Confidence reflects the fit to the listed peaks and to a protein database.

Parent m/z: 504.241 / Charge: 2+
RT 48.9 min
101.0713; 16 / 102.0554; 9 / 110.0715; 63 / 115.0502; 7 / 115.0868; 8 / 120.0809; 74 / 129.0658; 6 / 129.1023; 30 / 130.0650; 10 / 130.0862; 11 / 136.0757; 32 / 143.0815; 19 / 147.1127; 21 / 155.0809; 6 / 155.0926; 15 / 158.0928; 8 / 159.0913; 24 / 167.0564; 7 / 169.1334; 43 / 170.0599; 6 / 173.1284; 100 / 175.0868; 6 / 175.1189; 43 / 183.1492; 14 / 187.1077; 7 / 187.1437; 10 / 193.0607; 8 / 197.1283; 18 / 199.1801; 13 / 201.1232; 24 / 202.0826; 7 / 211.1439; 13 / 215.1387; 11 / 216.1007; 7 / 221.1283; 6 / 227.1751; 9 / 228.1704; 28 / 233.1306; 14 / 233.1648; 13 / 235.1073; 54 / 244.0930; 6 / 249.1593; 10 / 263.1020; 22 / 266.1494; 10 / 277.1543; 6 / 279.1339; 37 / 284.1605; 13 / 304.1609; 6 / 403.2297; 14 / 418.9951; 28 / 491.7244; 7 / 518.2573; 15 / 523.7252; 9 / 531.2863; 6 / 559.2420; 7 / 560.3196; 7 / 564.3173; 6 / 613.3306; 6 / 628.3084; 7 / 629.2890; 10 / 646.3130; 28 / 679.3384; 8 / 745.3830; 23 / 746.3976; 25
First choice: DFVQDVER (prob. 99%)
Modifications: none
Elemental formula: C43H66N12O16
Theoretical neutral mass: 1006.4720 Da
Share of listed intensity explained: 29%
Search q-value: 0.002
Protein: 1-phosphatidylinositol 4,5-bisphosphate phosphodiesterase gamma (sl, Q9VXH3)
Protein's organism: Drosophila melanogaster
Order taken from the database: D1-F2
Marked peaks:
  175.1189 y1
  304.1609 y2
  403.2297 y3
  518.2573 y4
  646.3130 y5
  745.3830 y6
  263.1020 b2
  158.0928 y1-NH3
  628.3084 y5-H2O
  629.2890 y5-NH3
  235.1073 a2
  101.0713 immonium Q
  102.0554 immonium E
  120.0809 immonium F

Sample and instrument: Sample from Drosophila melanogaster. Cleavage enzyme: trypsin. Note that the data were acquired on Q Exactive with HCD fragmentation.